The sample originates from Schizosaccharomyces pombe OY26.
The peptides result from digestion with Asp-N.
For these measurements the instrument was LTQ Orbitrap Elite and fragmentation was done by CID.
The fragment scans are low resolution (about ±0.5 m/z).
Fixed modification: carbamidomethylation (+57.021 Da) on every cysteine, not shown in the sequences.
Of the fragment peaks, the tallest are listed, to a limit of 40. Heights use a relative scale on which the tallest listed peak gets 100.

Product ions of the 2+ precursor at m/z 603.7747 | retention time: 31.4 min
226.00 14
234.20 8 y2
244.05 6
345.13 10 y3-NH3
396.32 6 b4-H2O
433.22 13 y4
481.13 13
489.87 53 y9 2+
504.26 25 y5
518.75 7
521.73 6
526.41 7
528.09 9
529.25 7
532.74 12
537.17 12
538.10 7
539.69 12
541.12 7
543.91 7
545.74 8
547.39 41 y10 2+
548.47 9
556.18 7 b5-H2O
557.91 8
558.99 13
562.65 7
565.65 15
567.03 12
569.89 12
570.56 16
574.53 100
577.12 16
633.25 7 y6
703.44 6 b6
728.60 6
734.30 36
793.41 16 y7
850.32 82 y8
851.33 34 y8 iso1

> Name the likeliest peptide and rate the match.
[Acetyl]-ADKGCEAAQSK
Probability: 0.99

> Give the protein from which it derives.
Valine--tRNA ligase (vas2, O75005), residues 2 to 12.

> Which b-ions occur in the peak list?
b6.

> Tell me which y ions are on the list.
y2, y4, y5, y6, y7, y8, y9 and y10.

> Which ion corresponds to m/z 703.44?
The peak at m/z 703.44 is b6: the first 6 residues (ADKGCE), charge 1+.